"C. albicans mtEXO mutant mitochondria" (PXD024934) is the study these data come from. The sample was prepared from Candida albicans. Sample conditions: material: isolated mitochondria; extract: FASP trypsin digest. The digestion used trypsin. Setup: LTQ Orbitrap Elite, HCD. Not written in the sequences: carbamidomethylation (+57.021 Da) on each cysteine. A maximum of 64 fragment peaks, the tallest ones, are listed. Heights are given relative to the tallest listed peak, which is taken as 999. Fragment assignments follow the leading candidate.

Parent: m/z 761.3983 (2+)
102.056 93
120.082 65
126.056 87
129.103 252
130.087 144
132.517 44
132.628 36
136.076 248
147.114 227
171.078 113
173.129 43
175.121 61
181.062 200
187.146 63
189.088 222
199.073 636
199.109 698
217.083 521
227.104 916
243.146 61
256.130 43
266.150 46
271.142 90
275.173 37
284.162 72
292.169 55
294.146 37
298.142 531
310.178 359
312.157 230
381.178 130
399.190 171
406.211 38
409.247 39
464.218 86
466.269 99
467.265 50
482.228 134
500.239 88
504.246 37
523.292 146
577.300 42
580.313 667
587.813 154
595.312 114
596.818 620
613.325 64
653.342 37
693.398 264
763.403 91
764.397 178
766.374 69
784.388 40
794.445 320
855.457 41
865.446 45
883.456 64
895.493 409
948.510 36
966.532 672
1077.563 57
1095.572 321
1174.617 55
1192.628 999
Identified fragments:
147.114 y1 +K
310.178 y2 +Y
409.247 y3 +V
466.269 y4 +G
523.292 y5 +G
580.313 y6 +G
693.398 y7 +I
794.445 y8 +T
895.493 y9 +T
966.532 y10 +A
1095.572 y11 +E
1192.628 y12 +P
596.818 y12(2+)
217.083 b2 +ES
129.103 y1-H2O
130.087 y1-NH3
292.169 y2-H2O
1077.563 y11-H2O
1174.617 y12-H2O
587.813 y12-H2O(2+)
199.073 b2-H2O
312.157 b3-H2O
102.056 a1
189.088 a2
199.109 internal PE-CO
227.104 internal PE
271.142 internal GGGV
298.142 internal PEA
399.190 internal PEAT
500.239 internal PEATT
613.325 internal PEATTI
136.076 immonium Y
Hits:
* ESIPEATTIGGGVYK: very high, 99%
Chemical formula: C67H108N16O24; Precursor error: +6.4 ppm; Intensity explained: 82%; Bond coverage: 13 of 14; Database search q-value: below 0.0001; Organism: Candida albicans; Residues the ladder does not order: E1-S2